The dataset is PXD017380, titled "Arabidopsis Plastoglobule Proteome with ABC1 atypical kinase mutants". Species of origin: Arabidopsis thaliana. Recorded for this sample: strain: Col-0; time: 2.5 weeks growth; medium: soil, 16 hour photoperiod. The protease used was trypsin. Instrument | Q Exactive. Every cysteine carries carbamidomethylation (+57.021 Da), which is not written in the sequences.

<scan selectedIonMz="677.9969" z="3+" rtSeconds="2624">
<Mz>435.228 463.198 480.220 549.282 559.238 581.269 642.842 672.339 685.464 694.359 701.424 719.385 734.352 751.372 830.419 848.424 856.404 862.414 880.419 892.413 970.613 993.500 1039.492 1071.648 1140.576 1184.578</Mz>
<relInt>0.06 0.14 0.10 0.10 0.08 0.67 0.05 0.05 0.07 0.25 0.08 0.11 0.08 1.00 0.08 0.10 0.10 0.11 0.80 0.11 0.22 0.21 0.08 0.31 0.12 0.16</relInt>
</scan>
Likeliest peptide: GYITAQEEFLEGITW(diox)SR
Conf.: 0.85
Modifications: dioxidation on W15
Formula: C91H134N22O31
Monoisotopic mass: 2030.9585 Da
Error: +5.1 ppm
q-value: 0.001
Annotation:
- b4, 435.228
- y3-NH3, 463.198
- y3, 480.220
- y4, 581.269
- y5, 694.359
- y6-NH3, 734.352
- y6, 751.372
- y7-H2O, 862.414
- y7, 880.419
- b8, 892.413
- y8, 993.500
- b9, 1039.492
- y9, 1140.576